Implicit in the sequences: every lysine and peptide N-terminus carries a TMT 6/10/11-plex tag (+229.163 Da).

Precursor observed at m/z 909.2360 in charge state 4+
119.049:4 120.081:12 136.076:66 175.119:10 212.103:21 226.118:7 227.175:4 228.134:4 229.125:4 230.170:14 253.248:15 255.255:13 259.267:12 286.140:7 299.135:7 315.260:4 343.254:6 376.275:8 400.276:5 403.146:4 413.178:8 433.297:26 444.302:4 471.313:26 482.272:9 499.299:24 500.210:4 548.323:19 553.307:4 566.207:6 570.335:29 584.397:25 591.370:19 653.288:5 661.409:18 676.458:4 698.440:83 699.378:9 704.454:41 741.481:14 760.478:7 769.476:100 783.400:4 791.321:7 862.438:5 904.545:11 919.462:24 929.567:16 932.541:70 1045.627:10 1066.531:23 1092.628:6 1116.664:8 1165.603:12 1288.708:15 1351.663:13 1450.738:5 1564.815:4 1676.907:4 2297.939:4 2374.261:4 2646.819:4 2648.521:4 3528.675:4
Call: IGALNAYIAGDPNSNSAVLLVADVFGYEAPNLR
Probability: 99%
Runners-up: -
Modified residues: only the fixed ones
Formula: C161[13C]4H258N41[15N]O50
Calculated monoisotopic mass: 3632.9042 Da
Precursor mass error: +3.0 ppm
Intensity explained: 72%
Source protein: Dienelactone hydrolase domain-containing protein (KIW84_041101, A0A9D4XAN3)
Residues: 25-57
Organism: Pisum sativum
Measured neutral mass: 3632.915 Da
Order taken from the database: G10-D11, P12-V18, A22-D23, P30-L32
Annotated peaks: {"769.476": "b6", "698.440": "b5", "932.541": "b7", "136.076": "imm Y", "570.335": "y5", "471.313": "b3", "584.397": "b4", "919.462": "y8", "499.299": "y4", "1066.531": "y9", "212.103": "internal PN", "1288.708": "b11", "741.481": "a6", "230.170": "whole tag", "1351.663": "y12", "120.081": "imm F", "1165.603": "y10", "904.545": "a7", "1045.627": "b8", "175.119": "y1", "482.272": "y4-NH3", "699.378": "y6", "1116.664": "b9", "413.178": "internal PNSN", "299.135": "internal PNS", "286.140": "internal VAD", "343.254": "b1", "400.276": "b2", "862.438": "y7", "1450.738": "y13", "1676.907": "y15", "553.307": "y5-NH3", "500.210": "internal PNSNS", "227.175": "internal LL", "228.134": "internal LN", "315.260": "a1"}

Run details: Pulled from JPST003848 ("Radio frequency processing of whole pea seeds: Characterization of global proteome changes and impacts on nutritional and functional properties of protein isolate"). Source organism: Lathyrus oleraceus subsp. oleraceus. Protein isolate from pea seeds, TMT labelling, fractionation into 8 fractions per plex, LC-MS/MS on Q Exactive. Conditions of this sample: material: seed protein isolate. For digestion, trypsin was used. Run on Q Exactive.